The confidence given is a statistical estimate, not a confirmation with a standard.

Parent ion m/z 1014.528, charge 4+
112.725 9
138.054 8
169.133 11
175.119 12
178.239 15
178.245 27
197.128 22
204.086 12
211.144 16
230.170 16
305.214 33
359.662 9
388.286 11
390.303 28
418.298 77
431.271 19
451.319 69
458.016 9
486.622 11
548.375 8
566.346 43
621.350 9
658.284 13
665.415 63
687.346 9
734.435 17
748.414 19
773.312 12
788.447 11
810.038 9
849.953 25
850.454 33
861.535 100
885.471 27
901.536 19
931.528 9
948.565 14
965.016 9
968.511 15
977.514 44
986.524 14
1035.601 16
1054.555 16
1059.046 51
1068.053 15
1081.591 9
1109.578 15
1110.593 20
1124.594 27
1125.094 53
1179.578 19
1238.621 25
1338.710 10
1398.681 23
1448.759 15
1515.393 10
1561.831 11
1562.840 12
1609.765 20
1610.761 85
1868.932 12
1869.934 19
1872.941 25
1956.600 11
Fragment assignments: 451.319 = y(1) +K(tmtpro); 566.346 = y(2) +D; 665.415 = y(3) +V; 861.535 = y(5) +PV; 431.271 = y(5) 2+; 948.565 = y(6) +S; 1035.601 = y(7) +S; 748.414 = b(4); 1109.578 = b(7) +FVD; 1238.621 = b(8) +E; 1448.759 = b(10) +PL; 1561.831 = b(11) +I; 849.953 = b(12) 2+ +H; 885.471 = b(13) 2+ +A; 986.524 = b(15) 2+ +TT; 1068.053 = b(16) 2+ +Y; 1124.594 = b(17) 2+ +I; 1059.046 = b(16)-H2O 2+; 621.350 = a(3); 169.133 = int(PV-CO); 197.128 = int(PV); 211.144 = int(PL); 658.284 = int(PLM(ox)DNA); 305.214 = tag ion; 850.454 = b(12) 2+ isotope; 1125.094 = b(17) 2+ isotope; 1562.840 = b(11) isotope
Possible peptides: {"(tmtpro)-TENVFVDEPLIHATTYIPLM(ox)DNADSSPVVDK(tmtpro)": "99%"}
Calculated monoisotopic mass: 4054.0742 Da | Share of listed intensity explained: 53% | Neutral mass: 4054.083 Da | Residues whose order the peaks leave open: T1-V4, F5-D7, P9-L10, P18-D24, P27-V28

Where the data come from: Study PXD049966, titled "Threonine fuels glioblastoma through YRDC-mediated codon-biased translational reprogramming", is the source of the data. The sample under study is from Homo sapiens. Recorded for this sample: strain: GSC456; material: glioblastoma stem cells; health: glioblastoma; fraction: 04. Digested with trypsin. MS2 spectra: HCD, acquired on Orbitrap Fusion Lumos.